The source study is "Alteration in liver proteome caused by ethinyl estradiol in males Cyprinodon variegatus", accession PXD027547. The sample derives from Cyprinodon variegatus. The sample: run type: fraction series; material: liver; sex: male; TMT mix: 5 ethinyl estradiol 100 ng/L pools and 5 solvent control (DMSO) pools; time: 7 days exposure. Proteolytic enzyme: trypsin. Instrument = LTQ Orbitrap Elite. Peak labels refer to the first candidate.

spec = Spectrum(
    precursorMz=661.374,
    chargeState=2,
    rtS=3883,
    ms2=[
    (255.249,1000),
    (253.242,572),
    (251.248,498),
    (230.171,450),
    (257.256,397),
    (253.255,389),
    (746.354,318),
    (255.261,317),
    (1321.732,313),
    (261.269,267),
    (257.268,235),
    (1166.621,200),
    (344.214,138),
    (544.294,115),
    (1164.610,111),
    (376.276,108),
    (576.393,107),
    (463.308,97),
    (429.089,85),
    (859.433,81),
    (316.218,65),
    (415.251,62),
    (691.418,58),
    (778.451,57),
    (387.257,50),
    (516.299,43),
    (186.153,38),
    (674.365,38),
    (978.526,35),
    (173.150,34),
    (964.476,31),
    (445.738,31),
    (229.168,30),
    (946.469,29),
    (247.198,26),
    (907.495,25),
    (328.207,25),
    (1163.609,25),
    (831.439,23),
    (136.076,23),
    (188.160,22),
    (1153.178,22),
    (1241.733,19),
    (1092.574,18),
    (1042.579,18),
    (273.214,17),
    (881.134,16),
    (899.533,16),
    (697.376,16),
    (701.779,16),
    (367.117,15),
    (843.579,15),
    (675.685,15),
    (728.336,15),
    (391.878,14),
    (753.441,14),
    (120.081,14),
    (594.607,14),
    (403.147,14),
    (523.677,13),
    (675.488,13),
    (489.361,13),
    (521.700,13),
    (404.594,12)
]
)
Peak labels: 376.276 [y1 +K[+229.1629]]; 463.308 [y2 +S]; 576.393 [y3 +I]; 691.418 [y4 +D]; 778.451 [y5 +S]; 907.495 [y6 +E]; 978.526 [y7 +A]; 344.214 [b1 +[+229.1629]-N]; 415.251 [b2 +A]; 544.294 [b3 +E]; 746.354 [b5 +SD]; 859.433 [b6 +I]; 946.469 [b7 +S]; 445.738 [y6-NH3(2+)]; 728.336 [b5-H2O]; 316.218 [a1]; 387.257 [a2]; 516.299 [a3]; 831.439 [a6]; 1321.732 [precursor]; 403.147 [internal AESD]; 230.171 [whole tag]
Top candidate: [+229.1629]-NAESDISK[+229.1629]
Confidence: near certain
Theoretical neutral mass: 1320.7291 Da; Intensity explained: 32%; Protein: Desmoplakin a (A0A3Q2DHX6); Species: Cyprinodon variegatus; Measured neutral mass: 1320.733 Da